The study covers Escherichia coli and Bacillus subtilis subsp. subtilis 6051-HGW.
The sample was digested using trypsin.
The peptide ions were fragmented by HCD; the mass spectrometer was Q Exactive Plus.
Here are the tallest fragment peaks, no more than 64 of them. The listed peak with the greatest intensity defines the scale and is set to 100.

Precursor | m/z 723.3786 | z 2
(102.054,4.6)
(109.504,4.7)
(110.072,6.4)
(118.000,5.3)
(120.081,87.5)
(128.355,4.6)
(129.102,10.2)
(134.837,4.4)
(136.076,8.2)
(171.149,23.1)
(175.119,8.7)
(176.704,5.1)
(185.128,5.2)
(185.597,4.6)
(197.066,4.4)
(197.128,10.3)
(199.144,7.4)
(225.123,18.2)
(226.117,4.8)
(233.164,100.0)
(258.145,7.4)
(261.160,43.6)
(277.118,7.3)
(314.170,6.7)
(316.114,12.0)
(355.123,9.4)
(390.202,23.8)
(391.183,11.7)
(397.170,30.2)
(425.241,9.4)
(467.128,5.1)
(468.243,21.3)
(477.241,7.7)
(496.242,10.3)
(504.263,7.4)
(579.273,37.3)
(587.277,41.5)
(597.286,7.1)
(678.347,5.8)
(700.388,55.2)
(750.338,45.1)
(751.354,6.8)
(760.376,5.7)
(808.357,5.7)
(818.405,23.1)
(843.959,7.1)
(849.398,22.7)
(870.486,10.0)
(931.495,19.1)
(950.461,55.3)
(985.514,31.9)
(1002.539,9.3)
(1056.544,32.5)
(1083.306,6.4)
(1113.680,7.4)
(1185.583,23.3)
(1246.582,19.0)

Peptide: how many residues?
13 amino acid residues.

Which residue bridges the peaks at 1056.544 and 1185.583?
Gap: 129.039 | Match: glutamate (E) | Residue mass: 129.043

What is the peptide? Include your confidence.
LFEADGLPVIDEK (high)

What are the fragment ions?
102.05	immonium E
120.08	immonium F
129.10	y(1)-H2O
197.13	internal PV
233.16	a(2)
258.15	y(2)-H2O
261.16	b(2)
277.12	internal FE
316.11	internal EAD
390.20	b(3)
391.18	y(3)
504.26	y(4)
700.39	y(6)
870.49	y(8)
985.51	y(9)
1056.54	y(10)
1185.58	y(11)

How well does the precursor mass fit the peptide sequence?
With a calculated m/z of 723.3798, the error comes to -1.6 ppm.